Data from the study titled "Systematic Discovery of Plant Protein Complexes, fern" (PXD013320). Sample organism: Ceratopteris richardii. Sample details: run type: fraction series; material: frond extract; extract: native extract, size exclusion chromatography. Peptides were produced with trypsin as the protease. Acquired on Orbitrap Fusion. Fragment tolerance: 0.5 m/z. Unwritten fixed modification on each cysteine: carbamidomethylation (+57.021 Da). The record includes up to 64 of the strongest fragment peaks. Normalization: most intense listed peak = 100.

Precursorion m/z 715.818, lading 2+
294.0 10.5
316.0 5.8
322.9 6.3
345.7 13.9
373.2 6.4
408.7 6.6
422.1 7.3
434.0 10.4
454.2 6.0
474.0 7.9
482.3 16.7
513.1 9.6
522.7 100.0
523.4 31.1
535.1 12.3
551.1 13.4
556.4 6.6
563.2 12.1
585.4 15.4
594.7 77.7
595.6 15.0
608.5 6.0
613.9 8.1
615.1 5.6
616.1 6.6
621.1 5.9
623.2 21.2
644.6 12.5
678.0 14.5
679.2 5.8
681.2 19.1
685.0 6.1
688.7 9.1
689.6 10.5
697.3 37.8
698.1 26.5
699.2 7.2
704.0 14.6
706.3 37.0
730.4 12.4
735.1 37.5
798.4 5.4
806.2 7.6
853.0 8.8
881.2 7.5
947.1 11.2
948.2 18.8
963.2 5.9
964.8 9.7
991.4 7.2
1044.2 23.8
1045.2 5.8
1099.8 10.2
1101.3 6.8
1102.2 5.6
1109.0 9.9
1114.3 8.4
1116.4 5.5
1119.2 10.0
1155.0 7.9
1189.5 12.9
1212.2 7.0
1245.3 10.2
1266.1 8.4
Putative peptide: EISGPPDGDESAEK - secure
PTMs: none
Theoretical neutral mass: 1429.6209 Da
Explained intensity: 37%
Cleavages seen: 7 of 13
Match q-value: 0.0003
Protein match: RanBD1 domain-containing protein (KP509_30G048500, A0A8T2R4B6)
Taxon: Ceratopteris richardii
Measured neutral mass: 1429.621 Da
Stretches of unproven order: E1-I2, P6-D7, D9-E10, S11-K14
Fragment matches:
m/z 522.7: y10++
m/z 594.7: y12++
m/z 735.1: y7+
m/z 1044.2: y10+
m/z 678.0: y6+
m/z 551.1: y11++
m/z 563.2: y5+ or b6-H2O+
m/z 947.1: y9+
m/z 434.0: y4+
m/z 474.0: y9++
m/z 1101.3: y11+
m/z 1045.2: y10+ 13C
m/z 679.2: y6+ 13C
m/z 1102.2: y11+ 13C